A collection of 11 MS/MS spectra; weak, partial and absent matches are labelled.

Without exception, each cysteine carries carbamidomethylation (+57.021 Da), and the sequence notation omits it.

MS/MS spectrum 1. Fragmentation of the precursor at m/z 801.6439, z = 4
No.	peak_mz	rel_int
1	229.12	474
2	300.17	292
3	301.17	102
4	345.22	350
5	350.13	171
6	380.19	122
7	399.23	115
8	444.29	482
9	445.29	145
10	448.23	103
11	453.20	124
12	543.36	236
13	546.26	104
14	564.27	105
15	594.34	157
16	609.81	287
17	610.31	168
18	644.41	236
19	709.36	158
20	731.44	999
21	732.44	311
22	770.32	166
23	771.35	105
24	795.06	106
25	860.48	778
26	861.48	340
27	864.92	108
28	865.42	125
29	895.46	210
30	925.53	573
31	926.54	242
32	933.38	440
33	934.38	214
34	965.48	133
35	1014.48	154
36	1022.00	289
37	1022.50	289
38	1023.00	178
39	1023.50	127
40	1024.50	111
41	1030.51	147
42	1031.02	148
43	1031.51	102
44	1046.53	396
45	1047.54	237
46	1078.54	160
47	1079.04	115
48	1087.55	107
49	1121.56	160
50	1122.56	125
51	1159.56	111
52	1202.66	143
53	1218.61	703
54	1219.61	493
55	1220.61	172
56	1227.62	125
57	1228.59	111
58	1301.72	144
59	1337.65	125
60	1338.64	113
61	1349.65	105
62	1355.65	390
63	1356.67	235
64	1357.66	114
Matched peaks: no assignments
Rank 1: unidentified

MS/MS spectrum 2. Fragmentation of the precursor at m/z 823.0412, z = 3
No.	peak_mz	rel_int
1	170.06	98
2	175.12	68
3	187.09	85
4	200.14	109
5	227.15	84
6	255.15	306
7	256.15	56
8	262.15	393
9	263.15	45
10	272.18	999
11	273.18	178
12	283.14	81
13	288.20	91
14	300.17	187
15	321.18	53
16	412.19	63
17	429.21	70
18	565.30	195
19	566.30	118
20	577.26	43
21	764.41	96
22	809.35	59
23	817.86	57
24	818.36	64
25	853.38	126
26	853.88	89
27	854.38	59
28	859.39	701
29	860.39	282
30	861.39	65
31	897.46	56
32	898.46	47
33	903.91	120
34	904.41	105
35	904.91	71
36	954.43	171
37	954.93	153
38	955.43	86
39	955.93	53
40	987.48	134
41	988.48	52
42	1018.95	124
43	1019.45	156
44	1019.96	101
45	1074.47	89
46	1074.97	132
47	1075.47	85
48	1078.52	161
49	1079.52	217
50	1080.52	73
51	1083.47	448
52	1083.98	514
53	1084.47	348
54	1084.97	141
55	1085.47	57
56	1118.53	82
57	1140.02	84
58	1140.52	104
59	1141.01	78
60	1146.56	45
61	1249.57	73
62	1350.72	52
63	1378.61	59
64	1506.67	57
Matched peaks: no assignments
Rank 1: no peptide assigned

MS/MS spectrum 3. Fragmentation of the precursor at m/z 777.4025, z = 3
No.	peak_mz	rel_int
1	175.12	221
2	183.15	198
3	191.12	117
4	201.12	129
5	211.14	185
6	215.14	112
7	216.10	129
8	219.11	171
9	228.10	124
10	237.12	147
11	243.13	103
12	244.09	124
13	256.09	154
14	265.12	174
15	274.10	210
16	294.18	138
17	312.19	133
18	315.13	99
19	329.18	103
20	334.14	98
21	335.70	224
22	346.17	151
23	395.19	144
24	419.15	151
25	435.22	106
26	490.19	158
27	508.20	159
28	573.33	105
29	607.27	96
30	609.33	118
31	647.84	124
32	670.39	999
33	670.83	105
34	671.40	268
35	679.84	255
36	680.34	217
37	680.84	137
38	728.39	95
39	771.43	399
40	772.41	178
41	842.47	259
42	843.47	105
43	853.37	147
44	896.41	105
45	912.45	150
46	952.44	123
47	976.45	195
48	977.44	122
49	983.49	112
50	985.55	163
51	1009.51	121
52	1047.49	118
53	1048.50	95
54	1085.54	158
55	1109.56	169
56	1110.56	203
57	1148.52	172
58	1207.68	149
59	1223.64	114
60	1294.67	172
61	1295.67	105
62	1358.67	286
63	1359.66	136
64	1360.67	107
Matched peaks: no assignments
Rank 1: none found

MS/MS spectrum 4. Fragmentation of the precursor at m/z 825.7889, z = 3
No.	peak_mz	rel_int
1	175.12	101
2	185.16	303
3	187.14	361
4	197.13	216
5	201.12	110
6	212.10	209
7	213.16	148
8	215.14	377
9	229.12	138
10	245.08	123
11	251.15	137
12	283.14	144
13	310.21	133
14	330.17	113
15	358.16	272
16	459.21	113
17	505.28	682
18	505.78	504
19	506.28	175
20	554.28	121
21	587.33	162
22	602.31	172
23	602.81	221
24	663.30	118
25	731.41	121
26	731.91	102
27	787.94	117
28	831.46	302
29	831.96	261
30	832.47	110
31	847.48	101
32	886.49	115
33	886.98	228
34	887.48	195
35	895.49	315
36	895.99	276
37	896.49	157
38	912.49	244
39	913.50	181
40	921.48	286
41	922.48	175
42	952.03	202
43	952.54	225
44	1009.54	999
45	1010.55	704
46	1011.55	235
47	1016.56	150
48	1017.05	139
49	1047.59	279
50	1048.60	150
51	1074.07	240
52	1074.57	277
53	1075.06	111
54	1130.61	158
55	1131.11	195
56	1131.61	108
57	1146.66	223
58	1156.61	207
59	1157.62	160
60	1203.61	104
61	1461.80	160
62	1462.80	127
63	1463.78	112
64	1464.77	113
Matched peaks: no assignments
Rank 1: unidentified

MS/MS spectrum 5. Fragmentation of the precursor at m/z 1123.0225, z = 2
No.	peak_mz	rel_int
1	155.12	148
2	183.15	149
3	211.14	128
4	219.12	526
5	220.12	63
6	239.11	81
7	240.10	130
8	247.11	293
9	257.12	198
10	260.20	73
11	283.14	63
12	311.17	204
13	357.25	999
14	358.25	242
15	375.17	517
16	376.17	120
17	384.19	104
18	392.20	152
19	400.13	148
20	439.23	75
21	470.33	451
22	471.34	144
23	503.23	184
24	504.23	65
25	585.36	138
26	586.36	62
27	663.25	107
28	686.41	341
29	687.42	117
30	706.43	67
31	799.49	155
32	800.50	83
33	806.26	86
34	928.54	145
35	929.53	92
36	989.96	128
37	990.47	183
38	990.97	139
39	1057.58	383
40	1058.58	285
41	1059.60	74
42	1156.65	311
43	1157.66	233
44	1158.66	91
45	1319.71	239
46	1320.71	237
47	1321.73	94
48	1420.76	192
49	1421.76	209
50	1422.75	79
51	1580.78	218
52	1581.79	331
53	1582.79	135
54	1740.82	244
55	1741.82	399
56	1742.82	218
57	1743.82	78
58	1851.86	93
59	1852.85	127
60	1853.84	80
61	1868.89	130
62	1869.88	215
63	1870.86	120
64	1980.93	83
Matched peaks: no assignments
Rank 1: no reliable match

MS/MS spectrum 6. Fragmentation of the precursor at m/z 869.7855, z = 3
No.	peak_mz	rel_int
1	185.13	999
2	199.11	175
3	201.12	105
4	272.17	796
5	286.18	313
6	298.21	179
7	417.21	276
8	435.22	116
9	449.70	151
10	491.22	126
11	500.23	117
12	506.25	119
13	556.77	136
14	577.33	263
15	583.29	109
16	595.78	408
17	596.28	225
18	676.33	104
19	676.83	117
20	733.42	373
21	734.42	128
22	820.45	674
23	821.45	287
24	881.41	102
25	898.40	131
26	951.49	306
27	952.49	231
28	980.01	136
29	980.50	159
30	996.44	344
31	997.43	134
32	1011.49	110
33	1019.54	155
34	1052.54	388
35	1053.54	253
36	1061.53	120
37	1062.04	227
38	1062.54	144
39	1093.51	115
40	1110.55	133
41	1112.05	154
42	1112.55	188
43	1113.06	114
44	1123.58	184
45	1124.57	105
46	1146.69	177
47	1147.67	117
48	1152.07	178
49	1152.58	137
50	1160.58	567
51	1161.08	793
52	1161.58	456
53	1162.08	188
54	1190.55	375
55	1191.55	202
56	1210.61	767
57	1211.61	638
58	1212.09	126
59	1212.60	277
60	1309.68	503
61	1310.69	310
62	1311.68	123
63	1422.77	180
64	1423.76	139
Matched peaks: no assignments
Rank 1: unknown

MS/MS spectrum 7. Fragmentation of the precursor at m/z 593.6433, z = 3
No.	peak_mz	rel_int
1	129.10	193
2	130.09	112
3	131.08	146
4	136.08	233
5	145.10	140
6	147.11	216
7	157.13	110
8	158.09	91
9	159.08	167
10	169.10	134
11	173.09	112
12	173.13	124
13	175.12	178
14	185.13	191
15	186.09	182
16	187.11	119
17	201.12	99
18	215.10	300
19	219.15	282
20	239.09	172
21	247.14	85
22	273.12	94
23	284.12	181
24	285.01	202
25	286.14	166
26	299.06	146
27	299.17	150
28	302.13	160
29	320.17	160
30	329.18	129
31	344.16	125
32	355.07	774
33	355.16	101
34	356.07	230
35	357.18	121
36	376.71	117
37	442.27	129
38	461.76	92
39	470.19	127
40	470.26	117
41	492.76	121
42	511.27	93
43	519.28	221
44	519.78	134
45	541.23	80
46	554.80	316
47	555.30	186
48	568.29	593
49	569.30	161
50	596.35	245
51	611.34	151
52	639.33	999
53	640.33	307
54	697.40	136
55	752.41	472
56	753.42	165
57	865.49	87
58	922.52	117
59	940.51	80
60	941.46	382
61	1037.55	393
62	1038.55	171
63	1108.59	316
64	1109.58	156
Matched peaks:
147.11 y1
519.78 y9^2
129.10 y1-H2O
Rank 1: FHVDLERELADLHGK
P(correct): 0.60
Alternative assignments: none of these, 0.40

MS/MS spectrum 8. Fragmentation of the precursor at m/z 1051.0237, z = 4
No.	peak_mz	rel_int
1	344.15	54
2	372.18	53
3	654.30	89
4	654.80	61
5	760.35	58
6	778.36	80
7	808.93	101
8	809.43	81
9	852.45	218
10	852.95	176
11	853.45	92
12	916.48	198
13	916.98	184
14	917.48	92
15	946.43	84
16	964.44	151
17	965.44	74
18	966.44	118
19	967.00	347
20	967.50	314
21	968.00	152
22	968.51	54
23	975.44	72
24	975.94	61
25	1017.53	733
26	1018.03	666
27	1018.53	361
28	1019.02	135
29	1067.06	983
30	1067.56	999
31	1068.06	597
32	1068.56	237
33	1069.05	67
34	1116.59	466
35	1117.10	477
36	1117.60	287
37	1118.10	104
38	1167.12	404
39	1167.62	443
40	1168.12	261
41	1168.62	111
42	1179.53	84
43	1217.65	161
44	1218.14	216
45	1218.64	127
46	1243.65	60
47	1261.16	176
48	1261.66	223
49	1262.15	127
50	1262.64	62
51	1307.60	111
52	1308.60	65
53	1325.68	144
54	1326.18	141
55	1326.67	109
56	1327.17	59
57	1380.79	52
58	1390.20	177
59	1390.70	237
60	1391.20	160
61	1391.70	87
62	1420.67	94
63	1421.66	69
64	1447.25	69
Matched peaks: no assignments
Rank 1: unknown

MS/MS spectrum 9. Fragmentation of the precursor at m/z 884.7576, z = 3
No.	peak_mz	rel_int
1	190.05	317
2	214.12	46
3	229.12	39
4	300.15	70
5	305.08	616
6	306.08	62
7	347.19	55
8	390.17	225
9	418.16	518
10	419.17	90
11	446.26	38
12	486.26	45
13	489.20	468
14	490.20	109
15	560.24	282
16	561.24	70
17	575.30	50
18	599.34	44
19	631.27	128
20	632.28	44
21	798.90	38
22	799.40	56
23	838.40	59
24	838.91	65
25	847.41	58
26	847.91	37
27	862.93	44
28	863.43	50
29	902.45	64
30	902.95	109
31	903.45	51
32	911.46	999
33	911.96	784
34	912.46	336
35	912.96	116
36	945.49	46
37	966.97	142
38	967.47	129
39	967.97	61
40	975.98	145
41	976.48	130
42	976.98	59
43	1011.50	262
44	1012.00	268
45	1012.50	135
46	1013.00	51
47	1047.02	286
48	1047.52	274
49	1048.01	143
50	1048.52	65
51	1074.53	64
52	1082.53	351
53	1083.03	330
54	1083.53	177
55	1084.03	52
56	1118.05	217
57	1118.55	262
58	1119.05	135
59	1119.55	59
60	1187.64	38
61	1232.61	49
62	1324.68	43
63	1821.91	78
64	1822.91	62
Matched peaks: no assignments
Rank 1: unassigned

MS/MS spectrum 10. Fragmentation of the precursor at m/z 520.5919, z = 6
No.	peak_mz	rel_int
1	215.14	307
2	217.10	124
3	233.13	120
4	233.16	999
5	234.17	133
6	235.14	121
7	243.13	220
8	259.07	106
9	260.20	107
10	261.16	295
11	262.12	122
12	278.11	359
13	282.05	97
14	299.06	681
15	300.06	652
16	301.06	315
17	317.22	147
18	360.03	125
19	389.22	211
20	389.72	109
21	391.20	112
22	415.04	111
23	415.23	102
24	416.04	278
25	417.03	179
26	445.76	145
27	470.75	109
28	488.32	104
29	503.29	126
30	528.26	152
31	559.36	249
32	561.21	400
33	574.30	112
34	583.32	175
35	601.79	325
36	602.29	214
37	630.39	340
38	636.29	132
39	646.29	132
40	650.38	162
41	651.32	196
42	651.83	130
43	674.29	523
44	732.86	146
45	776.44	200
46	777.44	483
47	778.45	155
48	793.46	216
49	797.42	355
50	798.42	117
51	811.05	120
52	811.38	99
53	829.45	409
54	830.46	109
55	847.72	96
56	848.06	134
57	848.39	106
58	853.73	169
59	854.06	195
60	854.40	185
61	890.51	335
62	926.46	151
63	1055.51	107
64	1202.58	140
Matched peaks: no assignments
Rank 1: no confident match

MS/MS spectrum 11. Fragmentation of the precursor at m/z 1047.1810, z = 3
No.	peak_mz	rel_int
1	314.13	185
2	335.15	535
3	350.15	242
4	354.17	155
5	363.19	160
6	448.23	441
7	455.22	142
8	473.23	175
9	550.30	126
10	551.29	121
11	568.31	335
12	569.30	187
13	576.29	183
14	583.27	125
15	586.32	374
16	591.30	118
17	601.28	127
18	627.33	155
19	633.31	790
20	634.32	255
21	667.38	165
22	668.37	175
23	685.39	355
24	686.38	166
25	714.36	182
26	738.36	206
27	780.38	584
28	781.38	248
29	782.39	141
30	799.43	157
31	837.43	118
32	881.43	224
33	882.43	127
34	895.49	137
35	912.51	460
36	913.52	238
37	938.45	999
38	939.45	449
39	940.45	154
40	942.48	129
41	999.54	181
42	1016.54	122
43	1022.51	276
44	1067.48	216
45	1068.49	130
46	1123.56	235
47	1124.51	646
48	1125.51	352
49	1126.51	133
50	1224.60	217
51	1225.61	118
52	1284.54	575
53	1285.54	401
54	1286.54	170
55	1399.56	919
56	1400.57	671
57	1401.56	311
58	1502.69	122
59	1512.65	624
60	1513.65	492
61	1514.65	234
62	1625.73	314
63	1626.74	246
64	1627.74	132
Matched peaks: no assignments
Rank 1: no peptide assigned

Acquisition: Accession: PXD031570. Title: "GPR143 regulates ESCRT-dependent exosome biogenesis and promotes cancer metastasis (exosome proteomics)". The sample was sourced from Homo sapiens. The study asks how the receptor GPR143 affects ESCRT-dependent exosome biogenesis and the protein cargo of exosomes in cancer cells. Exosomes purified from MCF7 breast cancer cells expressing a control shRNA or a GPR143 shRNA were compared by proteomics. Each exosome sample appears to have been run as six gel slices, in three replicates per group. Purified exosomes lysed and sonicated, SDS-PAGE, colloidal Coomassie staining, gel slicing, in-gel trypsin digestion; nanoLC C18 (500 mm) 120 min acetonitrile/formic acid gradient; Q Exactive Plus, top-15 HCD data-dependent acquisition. Fragment masses are of low resolution, good to about 0.5 m/z.